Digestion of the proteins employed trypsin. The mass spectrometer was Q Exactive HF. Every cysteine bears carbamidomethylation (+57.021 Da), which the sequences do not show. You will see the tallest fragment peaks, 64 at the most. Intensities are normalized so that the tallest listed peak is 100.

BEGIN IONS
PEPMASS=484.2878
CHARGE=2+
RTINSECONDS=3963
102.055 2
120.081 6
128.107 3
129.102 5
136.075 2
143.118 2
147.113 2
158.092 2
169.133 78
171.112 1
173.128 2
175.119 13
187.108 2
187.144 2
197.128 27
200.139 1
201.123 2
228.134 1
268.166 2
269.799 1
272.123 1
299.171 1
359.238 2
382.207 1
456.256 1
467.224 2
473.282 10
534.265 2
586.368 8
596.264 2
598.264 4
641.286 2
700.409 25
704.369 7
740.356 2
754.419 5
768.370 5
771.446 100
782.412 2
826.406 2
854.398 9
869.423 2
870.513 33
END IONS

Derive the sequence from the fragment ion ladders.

Precursor at m/z 484.2878 and 2+, hence neutral mass 966.561 Da.

The y ladder begins at 19.018 (water plus a proton) and is read from the C-terminus:
y1 175.119: +156.101 = R
y3 359.238: +184.119 = a gap that could be A + L/I
y4 473.282: +114.044 = N
y5 586.368: +113.086 = L/I
y6 700.409: +114.041 = N
y7 771.446: +71.037 = A
y8 870.513: +99.067 = V
The last y ion falls 97.06 short of MH+, which corresponds to P

For the b series, read from the N-terminus and start from a proton (1.007):
b2 197.128: +196.121 = a gap that could be P + V
b3 268.166: +71.038 = A
b4 382.207: +114.041 = N

What the steps support is PVANLN[184.119]R; they leave the rest open. L stands for leucine or isoleucine, which have the same mass.

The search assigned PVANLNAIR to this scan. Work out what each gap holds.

AI weighs 184.121, for the gap of 184.119.
The whole peptide comes to 966.561 Da, against 966.561 measured.

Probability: 99%
Labelled peaks: 771.45 = y7 | 169.13 = a2 | 870.51 = y8 | 197.13 = b2 | 700.41 = y6 | 175.12 = y1 | 473.28 = y4 | 586.37 = y5 | 754.42 = y7-NH3 | 143.12 = int. VA-CO | 268.17 = b3 | 359.24 = y3 | 158.09 = y1-NH3 | 382.21 = b4 | 228.13 = int. NL | 200.14 = int. NL-CO | 456.26 = y4-NH3 | 171.11 = int. VA | 299.17 = int. ANL